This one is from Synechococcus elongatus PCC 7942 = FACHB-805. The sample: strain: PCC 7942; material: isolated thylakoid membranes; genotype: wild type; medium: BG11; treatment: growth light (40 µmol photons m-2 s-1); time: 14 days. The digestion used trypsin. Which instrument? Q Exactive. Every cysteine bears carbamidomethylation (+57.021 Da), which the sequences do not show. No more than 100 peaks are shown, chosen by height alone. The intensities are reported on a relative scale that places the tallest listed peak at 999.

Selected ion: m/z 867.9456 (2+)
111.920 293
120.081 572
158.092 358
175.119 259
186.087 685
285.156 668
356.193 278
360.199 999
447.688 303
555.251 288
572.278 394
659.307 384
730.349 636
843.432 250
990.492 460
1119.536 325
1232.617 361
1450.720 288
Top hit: NAVAFLEFLASPDGQR (near certain)
Modifications: none; Monoisotopic mass: 1733.8737 Da; Share of listed intensity explained: 92%; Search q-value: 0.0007; Termini: one end was not made by the enzyme
Labelled peaks:
ion	m/z
immonium F	120.081
a2	158.092
y1	175.119
b2	186.087
b3	285.156
b4	356.193
y3	360.199
y5-NH3	555.251
y5	572.278
y6	659.307
y7	730.349
y8	843.432
y9	990.492
y10	1119.536
y11	1232.617
y13	1450.720